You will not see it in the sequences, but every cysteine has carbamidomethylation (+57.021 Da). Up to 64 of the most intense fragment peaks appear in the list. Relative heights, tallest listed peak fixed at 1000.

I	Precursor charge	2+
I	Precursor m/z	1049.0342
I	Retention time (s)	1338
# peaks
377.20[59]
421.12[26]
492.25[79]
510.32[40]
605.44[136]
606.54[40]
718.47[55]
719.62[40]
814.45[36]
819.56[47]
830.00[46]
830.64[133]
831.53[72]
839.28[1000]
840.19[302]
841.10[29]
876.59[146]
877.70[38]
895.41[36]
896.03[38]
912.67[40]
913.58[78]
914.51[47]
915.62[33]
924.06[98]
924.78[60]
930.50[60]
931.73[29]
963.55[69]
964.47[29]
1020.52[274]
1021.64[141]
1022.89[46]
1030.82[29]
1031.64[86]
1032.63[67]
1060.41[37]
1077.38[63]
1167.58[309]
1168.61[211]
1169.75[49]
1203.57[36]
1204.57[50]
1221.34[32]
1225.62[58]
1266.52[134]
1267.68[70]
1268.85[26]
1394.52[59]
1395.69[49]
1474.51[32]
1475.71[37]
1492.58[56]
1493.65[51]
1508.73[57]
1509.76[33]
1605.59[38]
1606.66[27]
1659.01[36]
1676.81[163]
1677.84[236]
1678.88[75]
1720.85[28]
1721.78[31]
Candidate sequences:
- YSGLPANQVFGSGTILDTTR 0.99
Modified residues: none
Formula: C92H145N25O31
Theoretical neutral mass: 2096.0538 Da
Matched intensity: 67%
Cleavages seen: 13 of 19
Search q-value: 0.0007
From protein: L-lactate dehydrogenase (LEL_02241, A0A162IVL5)
Measured neutral mass: 2096.054 Da
Fragment annotation:
- y_3, 377.20
- y_4, 492.25
- y_5, 605.44
- y_6, 718.47
- y_7, 819.56
- y_8, 876.59
- y_9, 963.55
- y_10, 1020.52
- y_11, 1167.58
- y_12, 1266.52
- y_14, 1508.73
- y_16, 1676.81
- y_16(2+), 839.28
- y_18(2+), 924.06
- b_4, 421.12
- b_9, 930.50
- b_10, 1077.38
- b_15, 1492.58
- b_17, 1720.85
- b_8-17, 814.45
- b_9-17, 913.58
- b_10-17, 1060.41
- b_12-18, 1203.57
- b_12-17, 1204.57
- b_15-17, 1475.71
- y_5 iso1, 606.54
- y_8 iso1, 877.70
- b_9-17 iso1, 914.51
- y_9 iso1, 964.47
- y_10 iso1, 1021.64
- y_11 iso1, 1168.61
- y_12 iso1, 1267.68
- b_15 iso1, 1493.65
- y_14 iso1, 1509.76
- b_17 iso1, 1721.78

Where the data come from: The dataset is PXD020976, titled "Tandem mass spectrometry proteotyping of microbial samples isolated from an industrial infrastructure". The peptides come from proteins digested with trypsin. For these measurements the instrument was LTQ Orbitrap. Low-resolution MS/MS; allow 0.5 m/z on fragment masses.